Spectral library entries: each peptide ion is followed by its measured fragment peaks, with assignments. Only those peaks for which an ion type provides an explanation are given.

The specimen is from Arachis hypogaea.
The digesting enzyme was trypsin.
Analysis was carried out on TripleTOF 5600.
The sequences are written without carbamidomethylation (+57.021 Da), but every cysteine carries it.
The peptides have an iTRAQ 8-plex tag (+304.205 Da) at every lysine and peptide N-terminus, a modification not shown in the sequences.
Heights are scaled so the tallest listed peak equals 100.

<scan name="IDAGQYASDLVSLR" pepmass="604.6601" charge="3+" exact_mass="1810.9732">
<MZ>136.08 175.12 186.09 274.10 343.20 358.21 390.30 418.30 474.31 587.39 661.38 702.42 761.45 789.44 842.46 860.48 952.50 1023.54</MZ>
<ab>59 6 6 5 6 7 4 18 20 31 20 11 5 100 6 31 6 13</ab>
<assignment>"immonium Y" "y(1)" "int(GQ)" "int(ASD)" "y(6)-17^2" "y(3)-17" "a(1)" "b(1)" "y(4)" "y(5)" "b(4)" "y(6)" "a(5)" "b(5)" "y(8)-18" "y(8)" "b(6)" "b(7)"</assignment>
</scan>
Conf.: 0.99